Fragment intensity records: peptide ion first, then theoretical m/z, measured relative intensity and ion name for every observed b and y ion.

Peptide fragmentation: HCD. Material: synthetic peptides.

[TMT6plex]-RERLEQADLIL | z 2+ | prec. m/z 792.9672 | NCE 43
1) 132.102, 2 (y1)
2) 245.186, 4 (y2)
3) 386.271, 7 (b1)
4) 457.274, 16 (b5++)
5) 473.297, 3 (y4)
6) 515.314, 4 (b2)
7) 521.304, 8 (b6++)
8) 544.334, 2 (y5)
9) 556.822, 15 (b7++)
10) 614.336, 100 (b8++)
11) 670.878, 4 (b9++)
12) 913.542, 1 (b5)
13) 1112.637, 1 (b7)
14) 1227.664, 1 (b8)

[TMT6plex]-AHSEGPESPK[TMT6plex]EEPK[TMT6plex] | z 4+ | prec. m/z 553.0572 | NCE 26
1) 219.637, 8 (b2++)
2) 237.168, 11 (y2++)
3) 263.153, 8 (b3++)
4) 327.674, 50 (b4++)
5) 356.185, 37 (b5++)
6) 395.913, 9 (y6+++)
7) 404.711, 14 (b6++)
8) 424.924, 3 (y7+++)
9) 438.266, 22 (b2)
10) 469.232, 40 (b7++)
11) 473.328, 69 (y2)
12) 493.605, 7 (b10+++)
13) 500.289, 56 (y9+++)
14) 512.748, 44 (b8++)
15) 519.296, 39 (y10+++)
16) 525.298, 6 (b3)
17) 536.619, 7 (b11+++)
18) 544.839, 4 (y5++)
19) 579.633, 56 (b12+++)
20) 591.321, 9 (y12+++)
21) 593.366, 100 (y6++)
22) 636.882, 51 (y7++)
23) 654.341, 30 (b4)
24) 701.403, 16 (y8++)
25) 711.362, 28 (b5)
26) 749.930, 31 (y9++)
27) 778.440, 71 (y10++)
28) 842.962, 7 (y11++)
29) 868.946, 8 (b12++)

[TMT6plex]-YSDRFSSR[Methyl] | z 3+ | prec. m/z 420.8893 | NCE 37
1) 189.135, 59 (y1)
2) 255.637, 2 (y4++)
3) 276.167, 16 (y2)
4) 333.688, 100 (y5++)
5) 363.199, 64 (y3)
6) 376.200, 14 (b4++)
7) 391.201, 10 (y6++)
8) 393.234, 34 (b1)
9) 434.717, 30 (y7++)
10) 449.735, 3 (b5++)
11) 480.266, 33 (b2)
12) 493.251, 7 (b6++)
13) 510.267, 48 (y4)
14) 536.767, 7 (b7++)
15) 595.292, 70 (b3)

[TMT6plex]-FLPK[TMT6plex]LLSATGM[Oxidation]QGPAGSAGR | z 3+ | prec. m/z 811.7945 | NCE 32
1) 175.119, 19 (y1)
2) 232.140, 9 (y2)
3) 303.178, 11 (y3)
4) 377.239, 55 (b1)
5) 390.210, 5 (y4)
6) 447.231, 18 (y5)
7) 472.820, 25 (b4++)
8) 490.323, 67 (b2)
9) 518.268, 4 (y6)
10) 529.362, 65 (b5++)
11) 585.904, 100 (b6++)
12) 615.321, 30 (y7)
13) 629.420, 58 (b7++)
14) 664.939, 48 (b8++)
15) 672.342, 50 (y8)
16) 715.463, 57 (b9++)
17) 743.974, 37 (b10++)
18) 800.401, 27 (y9)
19) 817.491, 26 (b11++)
20) 881.521, 21 (b12++)
21) 910.031, 25 (b13++)
22) 972.530, 31 (y18++)
23) 994.076, 10 (b15++)
24) 1004.458, 14 (y11)
25) 1029.072, 18 (y19++)
26) 1105.505, 13 (y12)
27) 1130.132, 8 (b19++)
28) 1263.575, 13 (y14)
29) 1376.659, 5 (y15)